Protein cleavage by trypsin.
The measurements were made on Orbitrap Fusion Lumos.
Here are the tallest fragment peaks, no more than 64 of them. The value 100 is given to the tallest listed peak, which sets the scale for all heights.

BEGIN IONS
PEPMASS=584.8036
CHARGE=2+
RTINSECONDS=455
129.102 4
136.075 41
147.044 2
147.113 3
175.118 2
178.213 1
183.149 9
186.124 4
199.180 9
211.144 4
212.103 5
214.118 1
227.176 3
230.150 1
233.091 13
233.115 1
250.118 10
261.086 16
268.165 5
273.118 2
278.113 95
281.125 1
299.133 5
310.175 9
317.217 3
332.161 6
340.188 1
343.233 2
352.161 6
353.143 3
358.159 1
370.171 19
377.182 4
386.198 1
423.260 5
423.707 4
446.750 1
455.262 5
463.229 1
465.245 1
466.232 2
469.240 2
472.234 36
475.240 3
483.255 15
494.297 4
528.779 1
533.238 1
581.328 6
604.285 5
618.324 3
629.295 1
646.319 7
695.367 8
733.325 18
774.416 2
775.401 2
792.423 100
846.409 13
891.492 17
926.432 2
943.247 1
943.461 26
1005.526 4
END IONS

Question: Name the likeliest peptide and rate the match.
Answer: YNVPNSAIYK (very strong)

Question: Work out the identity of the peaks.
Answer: 129.102 y_1-H2O | 136.075 immonium Y | 147.113 y_1 | 186.124 NV-CO internal | 212.103 PN internal | 214.118 NV internal | 250.118 a_2 | 261.086 b_2-NH3 | 273.118 NSA internal | 278.113 b_2 | 281.125 PNS-H2O internal | 299.133 PNS internal | 310.175 y_2 | 370.171 PNSA internal | 377.182 b_3 | 423.260 y_3 | 483.255 PNSAI internal | 494.297 y_4 | 581.328 y_5 | 646.319 PNSAIY internal | 695.367 y_6 | 774.416 y_7-H2O | 775.401 y_7-NH3 | 792.423 y_7 | 891.492 y_8 | 1005.526 y_9

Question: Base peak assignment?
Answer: The peak at m/z 792.423 is the ion y_7, which here means the last 7 residues (PNSAIYK), charge 1+.